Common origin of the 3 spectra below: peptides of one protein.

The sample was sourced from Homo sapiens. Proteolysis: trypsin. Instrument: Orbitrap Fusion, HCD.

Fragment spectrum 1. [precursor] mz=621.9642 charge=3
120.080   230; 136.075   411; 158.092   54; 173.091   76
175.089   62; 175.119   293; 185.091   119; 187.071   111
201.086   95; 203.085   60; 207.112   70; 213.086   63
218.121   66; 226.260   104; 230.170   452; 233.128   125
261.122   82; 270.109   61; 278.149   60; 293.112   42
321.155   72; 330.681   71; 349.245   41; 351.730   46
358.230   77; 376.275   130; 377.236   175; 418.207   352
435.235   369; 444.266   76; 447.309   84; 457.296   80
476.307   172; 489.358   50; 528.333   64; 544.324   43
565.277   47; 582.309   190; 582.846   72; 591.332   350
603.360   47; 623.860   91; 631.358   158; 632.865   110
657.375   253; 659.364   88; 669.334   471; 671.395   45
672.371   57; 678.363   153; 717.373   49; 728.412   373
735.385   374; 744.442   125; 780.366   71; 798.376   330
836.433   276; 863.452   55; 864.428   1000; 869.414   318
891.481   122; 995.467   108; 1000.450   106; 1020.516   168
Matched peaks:
175.12 y1
435.24 y3
218.12 y3(2+)
582.31 y4
669.33 y5
798.38 y6
869.41 y7
1000.45 y8
377.24 b1
476.31 b2
591.33 b3
678.36 b4
735.39 b5
864.43 b6
995.47 b7
158.09 y1-NH3
321.16 y2-NH3
418.21 y3-NH3
565.28 y4-NH3
780.37 y6-H2O
717.37 b5-H2O
349.25 a1
836.43 a6
173.09 internal AE-CO
175.09 internal MA-CO
187.07 internal GE
201.09 internal AE
203.09 internal MA
233.13 internal PY-CO
261.12 internal PY
120.08 imm(F)
136.08 imm(Y)
230.17 whole tag
Match: (+229.16)-FVDSGEMAESFPYR (secure, 99%)

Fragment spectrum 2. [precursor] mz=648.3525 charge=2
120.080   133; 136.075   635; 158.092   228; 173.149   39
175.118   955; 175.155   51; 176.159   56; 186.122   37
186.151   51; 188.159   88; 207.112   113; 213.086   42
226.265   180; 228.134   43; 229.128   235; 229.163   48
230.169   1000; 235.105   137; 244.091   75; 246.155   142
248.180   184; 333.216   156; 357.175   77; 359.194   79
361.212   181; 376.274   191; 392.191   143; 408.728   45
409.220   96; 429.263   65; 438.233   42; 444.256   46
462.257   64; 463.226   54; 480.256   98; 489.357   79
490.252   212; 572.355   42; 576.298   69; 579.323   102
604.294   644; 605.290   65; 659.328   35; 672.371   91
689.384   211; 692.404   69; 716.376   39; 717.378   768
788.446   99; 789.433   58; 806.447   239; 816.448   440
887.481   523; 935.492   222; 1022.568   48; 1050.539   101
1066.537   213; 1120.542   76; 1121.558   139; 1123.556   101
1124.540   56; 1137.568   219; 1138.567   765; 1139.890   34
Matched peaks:
175.12 y1
246.16 y2
409.22 y3
480.26 y4
579.32 y5
692.40 y6
806.45 y7
935.49 y8
361.21 b1
490.25 b2
604.29 b3
717.38 b4
816.45 b5
887.48 b6
1050.54 b7
158.09 y1-NH3
229.13 y2-NH3
392.19 y3-NH3
463.23 y4-NH3
789.43 y7-NH3
333.22 a1
462.26 a2
576.30 a3
689.38 a4
788.45 a5
207.11 internal AY-CO
228.13 internal NL
235.11 internal AY
244.09 internal EN
357.18 internal ENL
136.08 imm(Y)
230.17 whole tag
Match: (+229.16)-MENLVAYAR (secure, 99%)

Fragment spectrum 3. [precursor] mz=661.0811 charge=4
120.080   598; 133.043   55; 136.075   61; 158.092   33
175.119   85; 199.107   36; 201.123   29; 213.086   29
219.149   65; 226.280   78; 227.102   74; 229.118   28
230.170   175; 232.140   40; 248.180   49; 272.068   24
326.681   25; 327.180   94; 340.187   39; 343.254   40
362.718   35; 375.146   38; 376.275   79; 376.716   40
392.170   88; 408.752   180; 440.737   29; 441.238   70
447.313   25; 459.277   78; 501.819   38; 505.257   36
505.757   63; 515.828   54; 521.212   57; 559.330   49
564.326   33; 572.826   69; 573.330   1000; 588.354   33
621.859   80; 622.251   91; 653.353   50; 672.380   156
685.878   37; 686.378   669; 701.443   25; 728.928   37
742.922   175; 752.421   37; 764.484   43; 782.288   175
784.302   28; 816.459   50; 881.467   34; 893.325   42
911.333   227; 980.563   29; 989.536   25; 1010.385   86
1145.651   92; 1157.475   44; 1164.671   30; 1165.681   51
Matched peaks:
175.12 y1
232.14 y2
392.17 y3
521.21 y4
622.25 y5
782.29 y6
911.33 y7
1157.48 y9
408.75 b3(2+)
459.28 b4(2+)
1145.65 b6
573.33 b6(2+)
621.86 b7(2+)
686.38 b8(2+)
742.92 b9(2+)
816.46 b10(2+)
158.09 y1-NH3
375.15 y3-NH3
893.33 y7-H2O
564.33 b6-H2O(2+)
199.11 internal PE-CO
201.12 internal LD-CO
213.09 internal DP
227.10 internal PE
229.12 internal LD
340.19 internal PEL
120.08 imm(F)
133.04 imm(C(cam))
230.17 whole tag
Match: (+229.16)-K(+229.16)NDTLDPELFVEC(+57.02)TEC(+57.02)GR (secure, 99%)

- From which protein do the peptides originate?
  Histone acetyltransferase p300 (EP300, Q09472).